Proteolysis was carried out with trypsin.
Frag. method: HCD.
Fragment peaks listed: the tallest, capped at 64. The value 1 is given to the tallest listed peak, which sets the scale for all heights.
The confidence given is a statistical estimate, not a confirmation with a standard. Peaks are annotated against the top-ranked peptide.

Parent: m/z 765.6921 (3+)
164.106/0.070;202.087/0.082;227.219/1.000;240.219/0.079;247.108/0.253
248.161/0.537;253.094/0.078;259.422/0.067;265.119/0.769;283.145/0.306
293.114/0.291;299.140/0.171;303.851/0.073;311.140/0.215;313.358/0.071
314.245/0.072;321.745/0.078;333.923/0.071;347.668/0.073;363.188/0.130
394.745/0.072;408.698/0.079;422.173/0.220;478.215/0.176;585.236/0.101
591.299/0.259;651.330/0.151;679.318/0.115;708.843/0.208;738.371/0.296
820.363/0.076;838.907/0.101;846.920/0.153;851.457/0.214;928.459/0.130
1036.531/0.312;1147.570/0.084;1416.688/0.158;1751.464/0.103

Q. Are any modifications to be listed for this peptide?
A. Nope.

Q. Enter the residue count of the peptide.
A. Length: 18 residues.

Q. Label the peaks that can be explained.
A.
mz,ion
248.161,y2 +TK
363.188,y3 +D
478.215,y4 +D
591.299,y5 +L
738.371,y6 +F
851.457,y7 +L
1036.531,y9 +GQ
651.330,y11^2 +HQ
1416.688,y12 +D
708.843,y12^2
846.920,y14^2 +YI
293.114,b2 +EY
1147.570,y10-NH3
422.173,b3-H2O
585.236,b4-H2O
265.119,a2
253.094,int. DH
283.145,int. YF-CO
311.140,int. YF

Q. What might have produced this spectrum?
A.
1. EYFYYIDHQGQLFLDDTK (prob. 99%)

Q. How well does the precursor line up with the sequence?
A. The expected m/z is 765.6917, making the error +0.6 ppm.

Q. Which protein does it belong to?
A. Si:ch1073-287p18.1 (si:ch1073-287p18.1, B8JMG6), residues 34 to 51.